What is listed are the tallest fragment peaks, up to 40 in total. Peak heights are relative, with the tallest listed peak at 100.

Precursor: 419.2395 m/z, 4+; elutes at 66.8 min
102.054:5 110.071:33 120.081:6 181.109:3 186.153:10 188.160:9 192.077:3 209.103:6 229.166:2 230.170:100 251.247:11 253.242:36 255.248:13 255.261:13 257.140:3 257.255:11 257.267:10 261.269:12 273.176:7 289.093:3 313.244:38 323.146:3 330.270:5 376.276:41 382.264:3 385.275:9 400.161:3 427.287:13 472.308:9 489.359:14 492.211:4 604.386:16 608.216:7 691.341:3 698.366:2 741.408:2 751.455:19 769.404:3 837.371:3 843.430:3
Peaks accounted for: 102.054 -> imm E, 110.071 -> imm H, 120.081 -> imm F, 230.170 -> tag ion, 323.146 -> internal NAH, 330.270 -> a1, 376.276 -> y1, 400.161 -> internal HFD, 472.308 -> b2, 489.359 -> y2, 604.386 -> y3, 698.366 -> b4-17, 751.455 -> y4, 769.404 -> b5-17
Putative peptide: [TMT6plex]-KNENAHFDIK[TMT6plex] (75%); alternatively K[TMT6plex]NENAHFDIK[TMT6plex] (15%)
Too few site-determining ions to place the modification firmly.

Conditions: Sample from Mytilus galloprovincialis. Recorded for this sample: material: oocytes; multiplexed conditions: seawater control, DMSO 1.5 M, ethylene glycol 1.5 M, each cryoprotectant with flash freezing or monitored slow freezing; fraction: 3. Proteolytic enzyme: trypsin. Analysis was carried out on LTQ Orbitrap Elite.